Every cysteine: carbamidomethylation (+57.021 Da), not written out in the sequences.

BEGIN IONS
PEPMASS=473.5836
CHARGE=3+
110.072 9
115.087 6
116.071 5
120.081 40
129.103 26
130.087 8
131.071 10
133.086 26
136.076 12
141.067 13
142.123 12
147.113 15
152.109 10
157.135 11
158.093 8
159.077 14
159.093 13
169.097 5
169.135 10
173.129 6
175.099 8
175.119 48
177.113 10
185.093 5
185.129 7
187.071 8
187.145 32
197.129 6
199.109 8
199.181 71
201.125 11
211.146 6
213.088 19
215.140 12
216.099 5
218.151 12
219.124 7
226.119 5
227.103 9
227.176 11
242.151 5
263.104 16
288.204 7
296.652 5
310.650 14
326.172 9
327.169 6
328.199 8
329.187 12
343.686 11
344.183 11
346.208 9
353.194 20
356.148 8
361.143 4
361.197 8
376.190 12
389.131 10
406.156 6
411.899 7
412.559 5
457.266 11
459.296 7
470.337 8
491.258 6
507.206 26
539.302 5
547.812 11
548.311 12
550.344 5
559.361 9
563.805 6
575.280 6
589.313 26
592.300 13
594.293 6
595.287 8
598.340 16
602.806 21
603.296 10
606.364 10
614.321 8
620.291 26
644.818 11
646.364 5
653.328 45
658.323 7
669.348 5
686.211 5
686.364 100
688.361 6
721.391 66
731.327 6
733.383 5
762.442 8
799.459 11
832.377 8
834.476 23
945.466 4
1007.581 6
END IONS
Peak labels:
y1 +R 175.119
y2 +L 288.204
y4 +DW 589.313
y5 +P 686.364
y5++ 343.686
y6 +I 799.459
b4 507.206
b5 +I 620.291
b5++ 310.650
b6 +I 733.383
b8 +PD 945.466
y1-NH3 158.093
y5-NH3 669.348
a5 592.300
internal-IPD 326.172
immonium W 159.093
ID: CKM[+15.9949]AIIPDWLR (99%)
PTMs: oxidation on M3
Molecular formula: C63H103N17O16S2
Monoisotopic mass: 1417.7210 Da
Mass error: +5.6 ppm
Share of listed intensity explained: 24%
Bond coverage: 7 of 10
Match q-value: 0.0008
From protein: EF-hand calcium-binding domain-containing protein 6 (EFCAB6, Q5THR3)
Position in protein: 2-12
Species: Homo sapiens
Stretches of unproven order: C1-A4

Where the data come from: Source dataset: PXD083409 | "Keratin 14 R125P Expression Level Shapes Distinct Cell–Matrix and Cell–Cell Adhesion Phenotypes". Origin (species): Homo sapiens. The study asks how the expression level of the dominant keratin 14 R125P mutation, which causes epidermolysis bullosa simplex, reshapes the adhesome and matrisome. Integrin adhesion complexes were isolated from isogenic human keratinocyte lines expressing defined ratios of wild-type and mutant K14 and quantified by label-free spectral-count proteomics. The sample: material: integrin adhesion complexes from keratinocytes; time: 72 h culture; extract: DTBP-crosslinked integrin adhesion complex isolation, in-gel trypsin digestion. Proteins were subjected to digestion with trypsin. The peptides were measured on Q Exactive HF.